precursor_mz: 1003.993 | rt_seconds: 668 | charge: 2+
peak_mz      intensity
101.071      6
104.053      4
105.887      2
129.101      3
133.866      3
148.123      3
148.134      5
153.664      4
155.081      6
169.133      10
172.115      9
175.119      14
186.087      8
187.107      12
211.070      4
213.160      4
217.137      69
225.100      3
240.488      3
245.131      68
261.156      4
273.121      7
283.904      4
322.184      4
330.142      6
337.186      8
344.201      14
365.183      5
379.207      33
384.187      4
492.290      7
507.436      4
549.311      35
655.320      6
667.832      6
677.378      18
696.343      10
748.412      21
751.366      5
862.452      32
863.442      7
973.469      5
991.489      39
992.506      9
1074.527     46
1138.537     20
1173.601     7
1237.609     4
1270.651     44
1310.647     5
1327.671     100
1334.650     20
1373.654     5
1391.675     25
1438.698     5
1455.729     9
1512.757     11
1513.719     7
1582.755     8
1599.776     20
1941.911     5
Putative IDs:
- MLVSGQGPVM(+15.99)ENAQGLGFR, probability 99%
Mods: oxidation on M10
Theoretical neutral mass: 2005.9714 Da
Residues whose order the peaks leave open: M1-L2, S4-Q6
Fragment ions: 101.07: immonium Q; 104.05: immonium M; 155.08: internal GP; 175.12: y(1)+; 186.09: internal GQ; 187.11: internal VS; 213.16: internal LV; 217.14: a(2)+; 245.13: b(2)+; 273.12: internal SGQ; 322.18: y(2)+; 330.14: internal SGQG; 344.20: b(3)+; 379.21: y(3)+; 492.29: y(4)+; 549.31: y(5)+; 655.32: b(7)-H2O+; 667.83: y(12)++; 677.38: y(6)+; 696.34: y(13)++; 748.41: y(7)+; 751.37: y(14)-H2O++; 862.45: y(8)+; 973.47: y(9)-H2O+; 991.49: y(9)+; 1074.53: y(10)-CH4SO+; 1138.54: y(10)+; 1173.60: y(11)-CH4SO+; 1237.61: y(11)+; 1270.65: y(12)-CH4SO+; 1327.67: y(13)-CH4SO+; 1334.65: y(12)+; 1373.65: y(13)-H2O+; 1391.68: y(13)+; 1455.73: y(14)-CH4SO+; 1512.76: y(15)-CH4SO+; 1599.78: y(16)-CH4SO+

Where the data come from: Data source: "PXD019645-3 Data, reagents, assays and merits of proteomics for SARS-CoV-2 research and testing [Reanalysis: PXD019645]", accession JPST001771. Sample conditions: material: cells. Cleaved with trypsin. The measurements were made on Orbitrap Fusion Lumos.